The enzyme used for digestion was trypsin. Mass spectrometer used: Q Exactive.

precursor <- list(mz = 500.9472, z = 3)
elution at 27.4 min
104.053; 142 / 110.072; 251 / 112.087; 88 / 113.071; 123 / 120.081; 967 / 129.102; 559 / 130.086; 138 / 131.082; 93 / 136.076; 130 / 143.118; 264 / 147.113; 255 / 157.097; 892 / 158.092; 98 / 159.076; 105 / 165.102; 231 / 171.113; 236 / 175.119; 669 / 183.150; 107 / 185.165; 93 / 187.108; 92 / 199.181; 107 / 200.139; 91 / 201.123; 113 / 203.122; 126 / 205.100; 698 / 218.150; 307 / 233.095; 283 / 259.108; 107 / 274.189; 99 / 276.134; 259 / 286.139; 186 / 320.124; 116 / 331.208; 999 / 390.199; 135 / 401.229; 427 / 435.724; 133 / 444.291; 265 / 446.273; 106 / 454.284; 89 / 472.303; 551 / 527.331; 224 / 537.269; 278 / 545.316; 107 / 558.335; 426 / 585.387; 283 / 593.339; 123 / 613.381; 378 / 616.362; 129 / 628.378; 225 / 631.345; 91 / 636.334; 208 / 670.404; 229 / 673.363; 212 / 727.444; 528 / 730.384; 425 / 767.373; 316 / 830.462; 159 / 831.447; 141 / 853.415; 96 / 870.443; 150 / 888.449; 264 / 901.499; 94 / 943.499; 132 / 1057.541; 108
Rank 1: RPFVIGTGDNIGVR, 0.99
Modified residues: none | Precursor mass error: -0.7 ppm | Intensity explained: 40% | Neutral mass: 1499.820 Da | Termini: one end was not made by the enzyme | Order not shown by the fragments: R1-F3, V4-I5
Peaks accounted for: imm(R-NH3) (112.09); imm(F) (120.08); y(1)-NH3 (158.09); y(1) (175.12); y(2) (274.19); y(3) (331.21); b(3) (401.23); y(9)-H2O^2 (435.72); y(4) (444.29); y(5) (558.34); a(5) (585.39); b(5) (613.38); b(6) (670.40); y(6) (673.36); y(7) (730.38); y(9)-H2O (870.44); y(9) (888.45); b(9) (943.50); b(10) (1057.54)